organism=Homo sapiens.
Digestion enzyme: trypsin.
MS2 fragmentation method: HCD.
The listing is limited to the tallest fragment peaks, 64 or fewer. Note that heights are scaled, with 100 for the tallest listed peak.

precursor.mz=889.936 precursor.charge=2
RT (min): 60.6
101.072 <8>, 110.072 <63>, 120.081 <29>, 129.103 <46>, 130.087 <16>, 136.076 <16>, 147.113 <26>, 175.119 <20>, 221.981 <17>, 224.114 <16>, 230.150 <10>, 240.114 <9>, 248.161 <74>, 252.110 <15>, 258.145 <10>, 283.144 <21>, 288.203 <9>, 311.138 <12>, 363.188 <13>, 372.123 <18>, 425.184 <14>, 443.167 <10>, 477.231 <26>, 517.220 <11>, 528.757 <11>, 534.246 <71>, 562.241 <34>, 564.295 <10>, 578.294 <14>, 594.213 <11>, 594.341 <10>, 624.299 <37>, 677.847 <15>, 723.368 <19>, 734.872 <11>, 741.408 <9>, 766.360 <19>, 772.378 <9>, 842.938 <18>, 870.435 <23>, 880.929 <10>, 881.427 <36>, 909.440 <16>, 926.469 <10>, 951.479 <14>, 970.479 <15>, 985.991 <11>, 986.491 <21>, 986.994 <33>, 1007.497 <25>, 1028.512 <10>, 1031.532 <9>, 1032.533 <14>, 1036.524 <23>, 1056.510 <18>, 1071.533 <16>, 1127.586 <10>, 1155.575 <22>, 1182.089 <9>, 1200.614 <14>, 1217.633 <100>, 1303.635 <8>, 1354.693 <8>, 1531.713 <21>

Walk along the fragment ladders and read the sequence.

The neutral mass calculated from the precursor m/z 889.936 and charge 2+ is 1777.857 Da.

y series, read from the C-terminus, starting from water plus a proton (19.018):
y1 147.113: +128.095 = K
y2 248.161: +101.048 = T
y3 363.188: +115.027 = D
y4 477.231: +114.043 = N
y5 624.299: +147.068 = F
y6 723.368: +99.069 = V
y7 870.435: +147.067 = F
y8 1007.497: +137.062 = H
y10 1217.633: +210.136 = a gap that fits L/I + P (order open)
y11 1354.693: +137.060 = H
Step from the final y ion to the whole peptide (MH+): 424.17 = an open gap

b series (read from the N-terminus; start 1.007, a proton):
b2 311.138: +310.131 = a gap that fits F + Y (order open)
b3 425.184: +114.046 = N
b4 562.241: +137.057 = H
b6 772.378: +210.137 = a gap that fits L/I + P (order open)
b7 909.440: +137.062 = H
b8 1056.510: +147.070 = F
b9 1155.575: +99.065 = V
b(n) 1531.713: +376.138 = an open gap
From the last b ion up to MH+ less water: 229.14 = a gap that fits K + T (order open)

That gives [310.131 Da]NH[210.137 Da]HFVFNDTK; these steps do not settle the rest.

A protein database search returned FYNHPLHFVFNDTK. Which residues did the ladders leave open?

FY accounts for the 310.131 gap (calc. 310.132).
PL accounts for the 210.137 gap (calc. 210.137).
The peptide's calculated mass is 1777.858 Da.

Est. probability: 0.99
Peak labels: 110.07 [immonium H]; 120.08 [immonium F]; 129.10 [y1-H2O]; 130.09 [y1-NH3]; 136.08 [immonium Y]; 147.11 [y1]; 224.11 [internal NH-CO]; 230.15 [y2-H2O]; 248.16 [y2]; 252.11 [internal NH]; 283.14 [a2]; 311.14 [b2]; 363.19 [y3]; 425.18 [b3]; 477.23 [y4]; 528.76 [b8 2+]; 534.25 [a4]; 562.24 [b4]; 578.29 [b9 2+]; 594.34 [internal PLHFV]; 624.30 [y5]; 677.85 [y11 2+]; 723.37 [y6]; 734.87 [y12 2+]; 741.41 [internal PLHFVF]; 766.36 [b12 2+]; 772.38 [b6]; 870.44 [y7]; 880.93 [precursor-H2O 2+]; 881.43 [precursor-NH3 2+]; 909.44 [b7]; 1007.50 [y8]; 1028.51 [a8]; 1056.51 [b8]; 1127.59 [a9]; 1155.58 [b9]; 1200.61 [y10-NH3]; 1217.63 [y10]; 1354.69 [y11]; 1531.71 [b12]